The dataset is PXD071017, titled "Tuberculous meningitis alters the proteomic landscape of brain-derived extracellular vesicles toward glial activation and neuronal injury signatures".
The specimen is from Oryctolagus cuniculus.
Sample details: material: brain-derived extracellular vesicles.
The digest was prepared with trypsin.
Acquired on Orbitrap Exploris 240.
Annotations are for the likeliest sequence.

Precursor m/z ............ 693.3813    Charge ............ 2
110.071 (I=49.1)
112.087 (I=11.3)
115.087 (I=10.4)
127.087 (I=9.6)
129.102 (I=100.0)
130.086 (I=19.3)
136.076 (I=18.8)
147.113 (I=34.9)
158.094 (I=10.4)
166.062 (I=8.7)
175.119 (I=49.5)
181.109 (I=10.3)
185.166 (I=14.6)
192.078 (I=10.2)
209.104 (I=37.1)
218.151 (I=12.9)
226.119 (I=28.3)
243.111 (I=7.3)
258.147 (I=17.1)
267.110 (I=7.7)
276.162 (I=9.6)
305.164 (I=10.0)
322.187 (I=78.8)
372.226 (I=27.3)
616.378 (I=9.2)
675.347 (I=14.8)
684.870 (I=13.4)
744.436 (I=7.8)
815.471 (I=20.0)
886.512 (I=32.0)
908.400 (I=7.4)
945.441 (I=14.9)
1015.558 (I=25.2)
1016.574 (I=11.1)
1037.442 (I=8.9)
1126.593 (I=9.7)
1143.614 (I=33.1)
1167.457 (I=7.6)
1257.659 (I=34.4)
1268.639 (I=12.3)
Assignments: 175.12 [y1], 616.38 [y5], 744.44 [y6], 815.47 [y7], 886.51 [y8], 1015.56 [y9], 1143.61 [y10], 1257.66 [y11], 158.09 [y1-NH3], 1126.59 [y10-NH3], 226.12 [b2-NH3], 684.87 [precursor-NH3++], 112.09 [Imm-R-NH3]
Putative peptide: KNQEAAQQLLSR
Confidence in the match: high
Other contenders: nothing close
Formula: C57H100N20O20
Calculated monoisotopic mass: 1384.7423 Da
Mass error: +4.2 ppm
Share of listed intensity explained: 33%
Backbone bonds with an ion: 8 of 11
Source protein: Spectrin beta chain (SPTBN2, G1T7I5)
Location: 1296-1307
Order not fixed by the main ion series: Q8-S11